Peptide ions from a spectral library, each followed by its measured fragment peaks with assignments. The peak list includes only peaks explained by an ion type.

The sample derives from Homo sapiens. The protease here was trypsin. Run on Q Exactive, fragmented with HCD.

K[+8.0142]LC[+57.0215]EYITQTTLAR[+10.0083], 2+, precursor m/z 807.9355
133.043 12 imm(C(cam))
136.076 11 imm(Y)
185.128 74 y1+
250.200 35 b2+
453.141 42 internal C[+57.0215]EY
571.340 23 y5+
699.393 23 y6+
800.448 100 y7+
913.532 66 y8+
1076.595 59 y9+
1187.619 13 y10-H2O+
1205.637 54 y10+
1365.660 80 y11+
1478.731 31 y12+
Chance of being right: 0.99

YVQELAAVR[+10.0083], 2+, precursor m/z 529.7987
101.071 17 imm(Q)
102.055 4 imm(E)
136.076 100 imm(Y)
185.127 34 y1+
228.134 6 internal VQ
235.144 72 a2+
240.097 4 internal QE-H2O
258.108 8 internal QE
263.138 9 b2+
284.194 5 y2+
355.232 15 y3+
389.725 18 y7-H2O++
426.269 24 y4+
539.353 29 y5+
668.395 31 y6+
778.440 7 y7-H2O+
779.428 14 y7-NH3+
796.453 53 y7+
895.525 6 y8+
Chance of being right: 0.99